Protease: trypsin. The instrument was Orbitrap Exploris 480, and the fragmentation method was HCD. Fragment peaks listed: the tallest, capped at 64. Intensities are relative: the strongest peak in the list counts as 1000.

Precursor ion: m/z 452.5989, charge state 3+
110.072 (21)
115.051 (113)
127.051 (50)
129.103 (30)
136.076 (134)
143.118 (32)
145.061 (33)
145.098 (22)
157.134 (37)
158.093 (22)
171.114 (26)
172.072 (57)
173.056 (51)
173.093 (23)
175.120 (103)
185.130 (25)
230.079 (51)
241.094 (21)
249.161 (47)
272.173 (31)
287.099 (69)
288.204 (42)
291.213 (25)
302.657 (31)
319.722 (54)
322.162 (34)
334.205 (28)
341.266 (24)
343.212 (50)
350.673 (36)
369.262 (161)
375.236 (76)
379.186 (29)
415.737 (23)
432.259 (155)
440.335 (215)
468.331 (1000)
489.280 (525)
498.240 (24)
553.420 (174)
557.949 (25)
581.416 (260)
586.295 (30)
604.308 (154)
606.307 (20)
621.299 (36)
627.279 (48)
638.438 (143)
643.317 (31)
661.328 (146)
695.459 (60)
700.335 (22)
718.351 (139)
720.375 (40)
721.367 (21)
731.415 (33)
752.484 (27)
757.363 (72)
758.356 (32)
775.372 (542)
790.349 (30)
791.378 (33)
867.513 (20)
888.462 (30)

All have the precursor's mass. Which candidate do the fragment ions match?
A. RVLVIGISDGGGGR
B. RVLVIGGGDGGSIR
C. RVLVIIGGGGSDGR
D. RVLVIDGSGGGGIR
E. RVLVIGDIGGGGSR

Answer: B
Matched b and y ions per candidate: 10 for A, 20 for B, 7 for C, 8 for D and 10 for E.

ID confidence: 99%
Ion assignments:
- 468.33: b4
- 775.37: y9
- 489.28: y5
- 581.42: b5
- 440.34: a4
- 553.42: a5
- 369.26: b3
- 432.26: y4
- 604.31: y6
- 661.33: y7
- 638.44: b6
- 718.35: y8
- 115.05: internal-GG
- 175.12: y1
- 375.24: y3
- 757.36: y9-H2O
- 287.10: internal-GGGD
- 695.46: b7
- 172.07: internal-GGG
- 319.72: b6++
- 173.06: internal-GD
- 230.08: internal-GGD
- 127.05: internal-GS-H2O
- 288.20: y2
- 350.67: y8-H2O++
- 322.16: y7-H2O++
- 145.06: internal-GS
- 143.12: internal-IG-CO
- 643.32: y7-H2O
- 302.66: y6++
- 586.30: y6-H2O
- 888.46: y10
- 379.19: y9-H2O++
- 752.48: b8
- 171.11: internal-IG
- 291.21: b5++
- 341.27: a3
- 158.09: y1-NH3
- 700.34: y8-H2O
- 867.51: b9